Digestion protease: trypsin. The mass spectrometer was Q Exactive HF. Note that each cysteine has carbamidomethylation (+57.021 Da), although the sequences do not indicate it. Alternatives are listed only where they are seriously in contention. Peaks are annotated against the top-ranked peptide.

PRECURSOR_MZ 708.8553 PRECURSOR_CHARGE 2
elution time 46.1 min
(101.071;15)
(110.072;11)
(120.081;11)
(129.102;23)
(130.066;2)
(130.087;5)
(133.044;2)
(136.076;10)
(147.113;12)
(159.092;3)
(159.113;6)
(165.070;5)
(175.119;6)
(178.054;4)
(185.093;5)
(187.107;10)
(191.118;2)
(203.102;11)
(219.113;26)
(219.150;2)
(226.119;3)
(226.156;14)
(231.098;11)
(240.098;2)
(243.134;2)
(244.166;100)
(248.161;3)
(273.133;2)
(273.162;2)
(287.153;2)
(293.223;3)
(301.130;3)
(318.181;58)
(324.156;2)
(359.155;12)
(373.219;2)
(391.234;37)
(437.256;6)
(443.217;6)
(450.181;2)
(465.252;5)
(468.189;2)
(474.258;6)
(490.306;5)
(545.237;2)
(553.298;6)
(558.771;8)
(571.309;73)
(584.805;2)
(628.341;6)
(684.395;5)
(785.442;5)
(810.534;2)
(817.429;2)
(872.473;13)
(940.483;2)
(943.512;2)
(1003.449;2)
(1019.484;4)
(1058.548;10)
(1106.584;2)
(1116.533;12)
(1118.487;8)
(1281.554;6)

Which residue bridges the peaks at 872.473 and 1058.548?
Gap: 186.075 | Match: tryptophan (W) | Residue mass: 186.079

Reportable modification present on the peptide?
No, none.

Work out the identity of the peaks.
147.113 [y1], 248.161 [y2], 474.258 [y4], 571.309 [y5], 684.395 [y6], 785.442 [y7], 872.473 [y8], 1058.548 [y9], 231.098 [b2], 359.155 [b3], 545.237 [b4], 129.102 [y1-H2O], 130.087 [y1-NH3], 553.298 [y5-H2O], 584.805 [y10-H2O 2+], 203.102 [a2], 324.156 [int. PPE], 101.071 [Q immonium], 159.092 [W immonium]

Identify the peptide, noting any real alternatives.
  TEQWSTLPPETK | 99%

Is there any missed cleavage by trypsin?
No missed sites.

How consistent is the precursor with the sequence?
Calc. m/z 708.8539, error +2.0 ppm.

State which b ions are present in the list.
b2, b3 and b4.

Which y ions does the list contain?
y1, y2, y4, y5, y6, y7, y8 and y9.